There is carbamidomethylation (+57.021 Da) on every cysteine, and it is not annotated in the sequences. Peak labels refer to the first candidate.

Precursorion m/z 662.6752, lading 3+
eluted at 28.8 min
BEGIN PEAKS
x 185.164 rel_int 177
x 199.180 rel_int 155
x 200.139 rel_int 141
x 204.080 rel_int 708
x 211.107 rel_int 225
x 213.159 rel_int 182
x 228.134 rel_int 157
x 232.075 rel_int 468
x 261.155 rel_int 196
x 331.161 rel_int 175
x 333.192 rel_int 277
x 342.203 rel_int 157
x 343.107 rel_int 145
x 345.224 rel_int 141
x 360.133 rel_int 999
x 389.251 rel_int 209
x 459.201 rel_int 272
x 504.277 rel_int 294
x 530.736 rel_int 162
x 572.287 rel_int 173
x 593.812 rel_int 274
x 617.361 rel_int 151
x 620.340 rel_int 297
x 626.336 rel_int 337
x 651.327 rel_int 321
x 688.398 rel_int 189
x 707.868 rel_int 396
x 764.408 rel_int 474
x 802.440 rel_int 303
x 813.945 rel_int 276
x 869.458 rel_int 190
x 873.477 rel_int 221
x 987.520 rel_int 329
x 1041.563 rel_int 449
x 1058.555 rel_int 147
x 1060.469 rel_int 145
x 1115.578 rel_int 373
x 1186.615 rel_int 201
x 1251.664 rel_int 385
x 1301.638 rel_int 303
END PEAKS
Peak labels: 261.155 y_2, 389.251 y_3, 504.277 y_4, 617.361 y_5, 688.398 y_6, 802.440 y_7, 873.477 y_8, 987.520 y_9, 1058.555 y_10, 1115.578 y_11, 1186.615 y_12, 593.812 y_12^2, 1301.638 y_13, 651.327 y_13^2, 707.868 y_14^2, 764.408 y_15^2, 813.945 y_16^2, 232.075 b_2, 360.133 b_3, 459.201 b_4, 572.287 b_5, 869.458 y_17-17^2, 343.107 b_3-17, 204.080 a_2, 185.164 int VL-28, 200.139 int QV-28, 213.159 int VL, 228.134 int QV, 342.203 int LLD
Best candidate: CAQVLLDAGANANAIDKNK, probability 0.99
Elemental formula: C82H140N26O29S | Matched intensity: 75% | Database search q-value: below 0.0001 | Measured neutral mass: 1985.004 Da

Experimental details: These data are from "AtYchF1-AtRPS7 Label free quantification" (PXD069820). This one is from Arabidopsis thaliana. Sample details: material: whole seedlings; time: 11 days old. The digestion used trypsin. MS2 spectra: HCD, acquired on Orbitrap Fusion Lumos.